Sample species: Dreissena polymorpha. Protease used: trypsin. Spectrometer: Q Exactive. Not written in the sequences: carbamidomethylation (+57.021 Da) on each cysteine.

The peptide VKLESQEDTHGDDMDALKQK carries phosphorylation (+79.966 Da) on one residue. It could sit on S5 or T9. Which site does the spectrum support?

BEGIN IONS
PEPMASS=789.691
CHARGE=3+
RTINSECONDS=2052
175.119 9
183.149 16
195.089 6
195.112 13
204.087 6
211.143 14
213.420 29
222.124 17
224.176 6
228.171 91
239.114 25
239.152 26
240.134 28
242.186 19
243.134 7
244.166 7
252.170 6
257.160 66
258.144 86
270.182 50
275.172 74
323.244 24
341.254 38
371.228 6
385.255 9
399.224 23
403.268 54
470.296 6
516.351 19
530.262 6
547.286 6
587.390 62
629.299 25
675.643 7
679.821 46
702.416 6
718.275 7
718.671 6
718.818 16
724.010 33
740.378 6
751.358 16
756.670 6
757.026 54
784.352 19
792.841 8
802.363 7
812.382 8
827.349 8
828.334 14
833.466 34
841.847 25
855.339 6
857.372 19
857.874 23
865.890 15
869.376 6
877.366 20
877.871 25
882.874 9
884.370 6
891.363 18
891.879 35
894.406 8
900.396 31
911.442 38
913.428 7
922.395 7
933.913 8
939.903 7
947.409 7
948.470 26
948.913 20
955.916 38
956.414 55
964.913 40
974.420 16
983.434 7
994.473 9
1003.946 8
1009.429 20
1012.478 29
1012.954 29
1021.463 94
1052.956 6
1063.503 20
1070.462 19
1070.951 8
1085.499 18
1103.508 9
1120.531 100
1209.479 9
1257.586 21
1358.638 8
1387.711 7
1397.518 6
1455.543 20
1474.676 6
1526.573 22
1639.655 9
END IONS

It is S5, and not T9, that fits y12++ at 679.821, y15++ at 865.890 and b8+ at 1009.429. Answer: S5 (VKLES(+79.97)QEDTHGDDMDALKQK).

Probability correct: 0.98
Matched peaks: 275.172 y2+ | 403.268 y3+ | 516.351 y4+ | 587.390 y5+ | 702.416 y6+ | 833.466 y7+ | 948.470 y8+ | 1063.503 y9+ | 1120.531 y10+ | 1257.586 y11+ | 629.299 y11++ | 1358.638 y12+ | 679.821 y12++ | 865.890 y15++ | 1070.462 y18++ | 756.670 y19+++ | 228.171 b2+ | 341.254 b3+ | 470.296 b4+ | 894.406 b7+ | 1009.429 b8+ | 257.160 y2-H2O+ | 258.144 y2-NH3+ | 385.255 y3-H2O+ | 1103.508 y10-NH3+ | 792.841 y14-H2O++ | 857.372 y15-NH3++ | 900.396 y16-H3PO4++ | 964.913 y17-H3PO4++ | 1021.463 y18-H3PO4++ | 1085.499 y19-H3PO4++ | 211.143 b2-NH3+ | 323.244 b3-H2O+ | 877.366 b7-NH3+ | 911.442 b8-H3PO4+ | 1012.478 b9-H3PO4+ | 718.818 b13-H3PO4++ | 784.352 b14-H3PO4++ | 841.847 b15-H3PO4++ | 933.913 b17-H3PO4++ | 757.026 prec-H3PO4+++ | 195.089 internal-HG | 239.114 internal-TH | 242.186 internal-KL | 243.134 internal-LE | 371.228 internal-KLE | 857.874 y15-NH3++ iso1